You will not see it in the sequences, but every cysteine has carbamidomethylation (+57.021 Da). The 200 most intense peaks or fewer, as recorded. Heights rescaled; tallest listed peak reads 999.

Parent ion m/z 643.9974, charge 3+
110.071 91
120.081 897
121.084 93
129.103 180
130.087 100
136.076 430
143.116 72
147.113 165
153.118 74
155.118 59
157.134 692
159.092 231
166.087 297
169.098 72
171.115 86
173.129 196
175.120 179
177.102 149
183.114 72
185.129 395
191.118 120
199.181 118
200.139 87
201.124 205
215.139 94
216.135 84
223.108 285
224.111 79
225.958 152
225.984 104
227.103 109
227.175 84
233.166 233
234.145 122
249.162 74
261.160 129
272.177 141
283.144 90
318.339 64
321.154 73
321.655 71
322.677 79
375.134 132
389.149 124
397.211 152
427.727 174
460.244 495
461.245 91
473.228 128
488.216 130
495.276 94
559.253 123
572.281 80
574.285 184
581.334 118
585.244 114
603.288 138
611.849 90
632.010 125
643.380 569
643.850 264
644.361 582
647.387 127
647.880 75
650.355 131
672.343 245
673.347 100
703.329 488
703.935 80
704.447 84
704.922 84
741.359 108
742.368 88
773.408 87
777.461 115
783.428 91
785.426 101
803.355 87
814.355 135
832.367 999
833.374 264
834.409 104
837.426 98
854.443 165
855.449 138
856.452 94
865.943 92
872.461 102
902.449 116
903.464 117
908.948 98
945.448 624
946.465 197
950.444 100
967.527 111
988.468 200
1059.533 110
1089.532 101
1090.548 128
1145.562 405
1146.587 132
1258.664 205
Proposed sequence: AIVDCIISIIEENPESK (confidence 0.99)
Modified residues: only the fixed ones
Elemental formula: C83H140N20O30S
Mass error: -3.2 ppm
Cleavages seen: 12 of 16
Peak annotations: y1 = 147.113; y2 = 234.145; y4 = 460.244; y5 = 574.285; y6 = 703.329; y7 = 832.367; y8 = 945.448; y8++ = 473.228; y10 = 1145.562; y11 = 1258.664; b2 = 185.129; b5 = 559.253; b6 = 672.343; b7 = 785.426; b8 = 872.461; y1-H2O = 129.103; y1-NH3 = 130.087; y2-H2O = 216.135; y7-H2O = 814.355; b8-H2O = 854.443; b9-H2O = 967.527; a2 = 157.134; int(VDC) = 375.134; int(DCI) = 389.149; int(IVDC) = 488.216; y4 M+1 = 461.245; b6 M+1 = 673.347; y7 M+1 = 833.374; b8-H2O M+1 = 855.449; b8-H2O M+2 = 856.452

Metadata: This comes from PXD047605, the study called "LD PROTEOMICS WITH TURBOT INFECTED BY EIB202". Sample: Scophthalmus maximus. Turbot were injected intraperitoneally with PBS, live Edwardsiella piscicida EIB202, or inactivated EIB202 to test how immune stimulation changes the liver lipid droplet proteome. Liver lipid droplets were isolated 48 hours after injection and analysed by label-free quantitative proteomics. Recorded for this sample: material: liver lipid droplets; time: 48 hours post-injection; treatment: PBS injection (control). The peptides come from proteins digested with trypsin. The spectra come from Q Exactive HF, and fragmentation was by HCD.